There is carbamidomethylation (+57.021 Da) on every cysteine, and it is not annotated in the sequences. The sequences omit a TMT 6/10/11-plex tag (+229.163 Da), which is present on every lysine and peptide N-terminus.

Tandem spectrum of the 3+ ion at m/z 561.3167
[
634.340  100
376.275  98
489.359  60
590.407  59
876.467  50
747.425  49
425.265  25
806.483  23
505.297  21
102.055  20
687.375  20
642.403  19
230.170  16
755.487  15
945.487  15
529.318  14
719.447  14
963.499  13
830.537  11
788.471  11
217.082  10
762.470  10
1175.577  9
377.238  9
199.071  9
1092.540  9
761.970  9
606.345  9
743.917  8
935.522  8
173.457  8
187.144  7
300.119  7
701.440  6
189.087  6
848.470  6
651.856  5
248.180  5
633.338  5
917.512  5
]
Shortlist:
#1 FQELESETLK (firm, 99%)
Mods: only the fixed ones | Precursor error: -3.4 ppm | Intensity explained: 79% | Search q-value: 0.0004 | Residues the ladder does not order: none
Labelled peaks: 376.275 y1 +K, 489.359 y2 +L, 590.407 y3 +T, 719.447 y4 +E, 806.483 y5 +S, 935.522 y6 +E, 377.238 b1 +F, 505.297 b2 +Q, 634.340 b3 +E, 747.425 b4 +L, 876.467 b5 +E, 963.499 b6 +S, 1092.540 b7 +E, 701.440 y4-H2O, 788.471 y5-H2O, 917.512 y6-H2O, 945.487 b6-H2O, 1175.577 b8-H2O, 606.345 a3, 848.470 a5, 189.087 int ES-CO, 199.071 int ES-H2O, 217.082 int ES, 102.055 Imm-E, 230.170 cleaved tag

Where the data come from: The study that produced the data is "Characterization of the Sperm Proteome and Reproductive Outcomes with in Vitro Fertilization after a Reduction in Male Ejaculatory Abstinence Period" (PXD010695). The sample material stems from Homo sapiens. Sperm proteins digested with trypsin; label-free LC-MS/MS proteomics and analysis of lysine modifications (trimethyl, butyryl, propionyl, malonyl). The sample: material: sperm from semen; clinical group: normal. For digestion, trypsin was used. Acquisition: HCD on Orbitrap Fusion.